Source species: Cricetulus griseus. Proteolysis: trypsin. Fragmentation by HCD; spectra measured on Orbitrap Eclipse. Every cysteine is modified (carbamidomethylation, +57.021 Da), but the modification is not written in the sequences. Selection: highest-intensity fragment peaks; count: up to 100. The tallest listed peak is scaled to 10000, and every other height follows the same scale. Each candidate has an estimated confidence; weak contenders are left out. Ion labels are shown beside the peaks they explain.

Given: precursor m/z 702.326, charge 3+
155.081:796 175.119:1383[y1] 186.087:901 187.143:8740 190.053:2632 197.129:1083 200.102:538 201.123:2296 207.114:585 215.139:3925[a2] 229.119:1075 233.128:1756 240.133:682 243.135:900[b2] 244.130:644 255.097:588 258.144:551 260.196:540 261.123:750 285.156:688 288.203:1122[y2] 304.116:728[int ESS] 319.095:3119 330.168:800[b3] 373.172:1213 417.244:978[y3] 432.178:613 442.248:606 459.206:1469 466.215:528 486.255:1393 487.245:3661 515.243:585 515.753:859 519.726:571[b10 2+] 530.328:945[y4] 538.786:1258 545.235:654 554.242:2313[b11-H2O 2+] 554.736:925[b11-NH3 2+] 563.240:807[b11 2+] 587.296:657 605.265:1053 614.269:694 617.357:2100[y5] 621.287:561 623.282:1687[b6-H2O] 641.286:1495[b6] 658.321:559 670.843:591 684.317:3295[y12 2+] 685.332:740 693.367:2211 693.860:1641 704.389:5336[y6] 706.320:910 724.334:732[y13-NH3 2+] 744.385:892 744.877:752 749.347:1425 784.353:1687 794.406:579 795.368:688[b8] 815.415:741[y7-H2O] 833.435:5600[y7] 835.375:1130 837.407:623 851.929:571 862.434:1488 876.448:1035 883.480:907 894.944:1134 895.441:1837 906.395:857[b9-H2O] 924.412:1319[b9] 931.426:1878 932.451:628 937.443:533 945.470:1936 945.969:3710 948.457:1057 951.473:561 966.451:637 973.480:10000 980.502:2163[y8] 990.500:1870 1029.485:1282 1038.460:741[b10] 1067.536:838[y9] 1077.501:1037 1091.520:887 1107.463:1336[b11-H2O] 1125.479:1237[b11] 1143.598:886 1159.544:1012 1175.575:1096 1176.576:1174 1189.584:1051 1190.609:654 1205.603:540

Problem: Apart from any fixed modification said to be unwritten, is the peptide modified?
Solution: Modifications to report: none.

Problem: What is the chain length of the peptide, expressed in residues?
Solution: It has 19 residues.

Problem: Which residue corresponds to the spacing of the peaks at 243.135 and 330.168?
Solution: Subtraction gives 87.033, which matches the residue mass of serine (S) (87.032).

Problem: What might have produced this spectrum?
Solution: ELSHSSPGENSFESSLELR
Estimated confidence: 99%

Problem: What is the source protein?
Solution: Serine/arginine repetitive matrix protein 2 (I79_022432, G3IFB0), residues 1309 to 1327; the same sequence is also encoded elsewhere (other genes: 1).

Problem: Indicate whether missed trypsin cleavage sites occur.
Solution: No missed cleavages.